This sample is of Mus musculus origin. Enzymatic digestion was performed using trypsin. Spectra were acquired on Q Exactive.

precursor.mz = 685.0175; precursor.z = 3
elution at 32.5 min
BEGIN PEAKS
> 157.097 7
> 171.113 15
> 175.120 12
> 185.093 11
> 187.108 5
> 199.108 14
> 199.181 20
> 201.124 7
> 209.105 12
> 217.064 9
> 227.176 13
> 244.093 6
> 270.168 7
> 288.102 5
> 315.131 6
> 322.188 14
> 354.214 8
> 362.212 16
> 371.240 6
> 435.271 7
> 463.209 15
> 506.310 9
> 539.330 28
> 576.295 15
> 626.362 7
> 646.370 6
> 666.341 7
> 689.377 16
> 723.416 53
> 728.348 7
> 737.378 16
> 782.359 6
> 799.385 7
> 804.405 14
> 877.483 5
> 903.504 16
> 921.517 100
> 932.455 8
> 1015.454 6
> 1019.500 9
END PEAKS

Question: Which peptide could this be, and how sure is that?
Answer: LLEENEAM[Oxidation]SVPTPSPAPVR
Assignment confidence: 99%

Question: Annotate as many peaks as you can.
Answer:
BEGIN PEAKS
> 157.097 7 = int PS-CO
> 171.113 15 = int PT-CO
> 175.120 12 = y1
> 185.093 11 = int PS
> 187.108 5 = int SV
> 199.108 14 = int PT
> 199.181 20 = a2
> 201.124 7 = ?
> 209.105 12 = ?
> 217.064 9 = ?
> 227.176 13 = b2
> 244.093 6 = int EN
> 270.168 7 = y5++
> 288.102 5 = ?
> 315.131 6 = int NEA
> 322.188 14 = ?
> 354.214 8 = y3-NH3
> 362.212 16 = y7++
> 371.240 6 = y3
> 435.271 7 = ?
> 463.209 15 = ?
> 506.310 9 = ?
> 539.330 28 = y5
> 576.295 15 = ?
> 626.362 7 = y6
> 646.370 6 = ?
> 666.341 7 = ?
> 689.377 16 = ?
> 723.416 53 = y7
> 728.348 7 = b6
> 737.378 16 = ?
> 782.359 6 = b7-NH3
> 799.385 7 = b7
> 804.405 14 = ?
> 877.483 5 = ?
> 903.504 16 = y9-H2O
> 921.517 100 = y9
> 932.455 8 = ?
> 1015.454 6 = ?
> 1019.500 9 = ?
END PEAKS

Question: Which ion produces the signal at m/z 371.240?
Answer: m/z 371.240 = y3; the last 3 residues (PVR), charge 1+.

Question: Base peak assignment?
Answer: That peak, m/z 921.517, is y9: the last 9 residues (PTPSPAPVR), charge 1+.

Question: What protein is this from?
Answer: BAR/IMD domain-containing adapter protein 2-like 1 (Baiap2l1, Q9DBJ3), residues 400 to 418.